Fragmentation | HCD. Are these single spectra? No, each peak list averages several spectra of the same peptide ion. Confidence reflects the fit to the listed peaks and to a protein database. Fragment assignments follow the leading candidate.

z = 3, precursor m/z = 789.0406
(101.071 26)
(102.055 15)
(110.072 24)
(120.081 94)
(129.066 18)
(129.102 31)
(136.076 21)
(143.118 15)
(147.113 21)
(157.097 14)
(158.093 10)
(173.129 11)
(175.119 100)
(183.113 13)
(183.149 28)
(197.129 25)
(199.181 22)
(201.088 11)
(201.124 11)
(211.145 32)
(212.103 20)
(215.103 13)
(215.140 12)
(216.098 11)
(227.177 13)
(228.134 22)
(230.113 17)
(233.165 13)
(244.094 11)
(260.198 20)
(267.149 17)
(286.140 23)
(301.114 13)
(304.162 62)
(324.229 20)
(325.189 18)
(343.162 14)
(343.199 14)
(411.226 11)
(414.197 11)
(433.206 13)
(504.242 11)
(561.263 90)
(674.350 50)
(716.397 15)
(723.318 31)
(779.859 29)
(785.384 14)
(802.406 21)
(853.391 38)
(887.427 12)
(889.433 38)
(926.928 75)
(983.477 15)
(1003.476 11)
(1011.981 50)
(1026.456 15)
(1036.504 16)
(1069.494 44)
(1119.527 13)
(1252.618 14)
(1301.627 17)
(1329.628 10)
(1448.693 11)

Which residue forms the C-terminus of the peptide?
R, that is, arginine.

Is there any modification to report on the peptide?
Yes. To report: a sodium ion in place of a proton on E14.

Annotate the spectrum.
175.119 (y1), 304.162 (y2), 433.206 (y3), 504.242 (y4), 561.263 (y5), 674.350 (y6), 802.406 (y7), 889.433 (y8), 1036.504 (y9), 723.318 (y14^2), 779.859 (y15^2), 853.391 (y16^2), 926.928 (y17^2), 983.477 (y18^2), 1011.981 (y19^2), 1069.494 (y20^2), 129.066 (b2), 228.134 (b3), 343.162 (b4), 158.093 (y1-NH3), 785.384 (y7-NH3), 1003.476 (y19-NH3^2), 101.071 (a2), 129.102 (GV-CO internal), 157.097 (GV internal), 201.088 (AE internal), 215.103 (VD internal), 216.098 (SQ internal), 286.140 (DGL internal), 102.055 (imm E), 120.081 (imm F)

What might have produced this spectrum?
1. AGVDGLFFLGSGGEFSQLGAEER, carrying a sodium ion in place of a proton (+21.982 Da) at an undetermined site: very strong

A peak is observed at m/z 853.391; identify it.
It is y16^2 at m/z 853.391: the last 16 residues (FLGSGGEFSQLGAEER), charge 2+.

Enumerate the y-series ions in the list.
y1, y2, y3, y4, y5, y6, y7, y8, y9, y14, y15, y16, y17, y18, y19 and y20.

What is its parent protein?
Putative 2-dehydro-3-deoxy-D-gluconate aldolase YagE (yagE, P75682), residues 39 to 61.